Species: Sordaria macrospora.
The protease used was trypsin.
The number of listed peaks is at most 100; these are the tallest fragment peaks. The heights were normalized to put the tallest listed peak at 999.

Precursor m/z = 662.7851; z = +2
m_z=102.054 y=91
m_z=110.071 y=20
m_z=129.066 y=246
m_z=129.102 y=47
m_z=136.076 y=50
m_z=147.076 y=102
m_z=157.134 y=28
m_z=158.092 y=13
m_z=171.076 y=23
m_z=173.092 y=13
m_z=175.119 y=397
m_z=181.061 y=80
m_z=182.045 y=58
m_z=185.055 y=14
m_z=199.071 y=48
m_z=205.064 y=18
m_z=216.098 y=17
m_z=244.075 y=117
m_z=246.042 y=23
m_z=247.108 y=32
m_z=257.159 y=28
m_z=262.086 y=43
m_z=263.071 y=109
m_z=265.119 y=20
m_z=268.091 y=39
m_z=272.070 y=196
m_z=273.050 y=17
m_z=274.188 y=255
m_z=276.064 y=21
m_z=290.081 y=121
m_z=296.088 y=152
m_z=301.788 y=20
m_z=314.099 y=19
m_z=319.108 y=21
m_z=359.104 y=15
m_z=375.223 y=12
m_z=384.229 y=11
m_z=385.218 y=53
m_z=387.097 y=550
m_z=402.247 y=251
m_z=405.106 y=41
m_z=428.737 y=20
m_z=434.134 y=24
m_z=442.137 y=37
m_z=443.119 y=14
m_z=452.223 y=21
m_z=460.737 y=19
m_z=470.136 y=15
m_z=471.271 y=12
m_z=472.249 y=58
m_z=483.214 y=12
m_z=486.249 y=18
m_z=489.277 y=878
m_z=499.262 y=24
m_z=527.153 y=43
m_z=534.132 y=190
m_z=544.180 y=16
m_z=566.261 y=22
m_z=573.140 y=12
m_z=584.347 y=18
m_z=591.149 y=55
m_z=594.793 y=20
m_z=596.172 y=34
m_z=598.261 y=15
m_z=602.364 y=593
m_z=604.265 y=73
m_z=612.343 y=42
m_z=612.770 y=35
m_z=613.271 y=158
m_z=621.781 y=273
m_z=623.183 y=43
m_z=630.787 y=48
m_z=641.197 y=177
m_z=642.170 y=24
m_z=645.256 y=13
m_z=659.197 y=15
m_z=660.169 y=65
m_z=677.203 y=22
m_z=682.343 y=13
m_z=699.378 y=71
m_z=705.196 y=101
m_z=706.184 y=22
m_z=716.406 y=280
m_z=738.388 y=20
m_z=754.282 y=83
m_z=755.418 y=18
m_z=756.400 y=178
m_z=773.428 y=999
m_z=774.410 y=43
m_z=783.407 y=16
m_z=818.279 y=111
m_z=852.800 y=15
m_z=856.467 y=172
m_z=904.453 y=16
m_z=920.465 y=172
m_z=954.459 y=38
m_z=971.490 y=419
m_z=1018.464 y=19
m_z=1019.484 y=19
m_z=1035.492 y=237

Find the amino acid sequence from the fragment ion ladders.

The precursor, m/z 662.7851 with charge state 2+, has neutral mass 1323.556 Da.

Starting from water plus a proton (19.018), the y series reads from the C-terminus:
y1 175.119: +156.101 = R
y2 274.188: +99.069 = V
y3 402.247: +128.059 = Q
y4 489.277: +87.030 = S
y5 602.364: +113.087 = L/I
y6 716.406: +114.042 = N
y7 773.428: +57.022 = G
y8 920.465: +147.037 = M(+15.99)
y9 1035.492: +115.027 = D
MH+ exceeds the last y ion by 289.07, corresponding to a gap consistent with C(+57.02) + E

b ions: N-terminus first, starting mass one proton (1.007):
b2 290.081: +289.074 = a gap consistent with C(+57.02) + E
b3 405.106: +115.025 = D

Together the steps give [289.074]DM[Oxidation]GNLSQVR, with each open stretch written as its mass. Mass does not tell L from I, so L stands for either.

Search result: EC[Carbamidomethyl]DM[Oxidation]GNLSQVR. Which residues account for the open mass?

289.074: EC[Carbamidomethyl], 289.073 by calculation
Total: 1323.555 Da calculated, 1323.556 Da from the precursor.

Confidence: 0.99
Identified fragments: [(175.12, "y1"), (274.19, "y2"), (402.25, "y3"), (489.28, "y4"), (602.36, "y5"), (716.41, "y6"), (773.43, "y7"), (920.47, "y8"), (460.74, "y8++"), (1035.49, "y9"), (598.26, "y10++"), (290.08, "b2"), (405.11, "b3"), (158.09, "y1-NH3"), (257.16, "y2-NH3"), (385.22, "y3-NH3"), (471.27, "y4-H2O"), (472.25, "y4-NH3"), (584.35, "y5-H2O"), (699.38, "y6-NH3"), (755.42, "y7-H2O"), (756.40, "y7-NH3"), (856.47, "y8-CH4SO"), (428.74, "y8-CH4SO++"), (452.22, "y8-NH3++"), (971.49, "y9-CH4SO"), (1018.46, "y9-NH3"), (566.26, "y10-CH4SO++"), (272.07, "b2-H2O"), (387.10, "b3-H2O"), (534.13, "b4-H2O"), (591.15, "b5-H2O"), (705.20, "b6-H2O"), (706.18, "b6-NH3"), (818.28, "b7-H2O"), (102.05, "a1"), (262.09, "a2"), (630.79, "p-CH4SO++"), (205.06, "int. M[Oxidation]G"), (216.10, "int. SQ"), (263.07, "int. DM[Oxidation]"), (276.06, "int. C[Carbamidomethyl]D"), (319.11, "int. M[Oxidation]GN"), (434.13, "int. DM[Oxidation]GN")]